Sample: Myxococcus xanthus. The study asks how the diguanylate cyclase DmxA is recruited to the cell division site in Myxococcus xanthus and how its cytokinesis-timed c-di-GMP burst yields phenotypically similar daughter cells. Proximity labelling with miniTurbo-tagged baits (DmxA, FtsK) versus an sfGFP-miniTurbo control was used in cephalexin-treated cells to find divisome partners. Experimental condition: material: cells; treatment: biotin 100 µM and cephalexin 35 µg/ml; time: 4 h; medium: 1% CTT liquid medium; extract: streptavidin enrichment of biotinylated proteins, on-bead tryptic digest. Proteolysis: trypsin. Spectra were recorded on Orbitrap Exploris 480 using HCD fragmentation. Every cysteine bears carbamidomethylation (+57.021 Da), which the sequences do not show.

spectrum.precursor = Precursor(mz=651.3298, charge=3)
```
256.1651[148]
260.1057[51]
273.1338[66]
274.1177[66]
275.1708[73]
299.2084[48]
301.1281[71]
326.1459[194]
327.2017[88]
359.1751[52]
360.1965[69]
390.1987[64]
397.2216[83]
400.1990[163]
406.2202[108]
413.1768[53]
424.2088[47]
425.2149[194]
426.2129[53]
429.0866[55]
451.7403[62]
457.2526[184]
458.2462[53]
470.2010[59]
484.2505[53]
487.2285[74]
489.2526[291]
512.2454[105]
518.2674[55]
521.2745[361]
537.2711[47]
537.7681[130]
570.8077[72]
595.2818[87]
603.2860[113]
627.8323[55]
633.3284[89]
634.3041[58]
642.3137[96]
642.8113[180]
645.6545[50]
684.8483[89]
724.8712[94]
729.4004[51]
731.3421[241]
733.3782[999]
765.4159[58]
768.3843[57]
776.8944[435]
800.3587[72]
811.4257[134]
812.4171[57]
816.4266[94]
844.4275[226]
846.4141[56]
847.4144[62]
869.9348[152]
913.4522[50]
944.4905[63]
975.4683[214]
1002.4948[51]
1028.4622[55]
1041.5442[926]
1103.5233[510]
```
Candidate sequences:
* VNWSPNNVPQSGSKPQGR - 0.99
Formula: C83H130N28O27
Calculated mass: 1950.9660 Da
Error: +0.8 ppm
Explained intensity: 54%
Backbone bonds with an ion: 12 of 17
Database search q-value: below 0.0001
From protein: Uncharacterized protein (HNV28_10790, A0A7Y4MQF2)
Measured neutral mass: 1950.968 Da
Identified fragments:
360.1965  y3
457.2526  y4
729.4004  y7
816.4266  y8
944.4905  y9
1041.5442  y10
521.2745  y10++
570.8077  y11++
627.8323  y12++
684.8483  y13++
733.3782  y14++
776.8944  y15++
518.2674  y15+++
869.9348  y16++
400.1990  b3
487.2285  b4
724.8712  y14-NH3++
768.3843  y15-NH3++
470.2010  b4-NH3
645.6545  precursor-NH3+++
273.1338  internal NW-CO
274.1177  internal WS
301.1281  internal NW
326.1459  internal PNN
413.1768  internal SPNN
425.2149  internal PNNV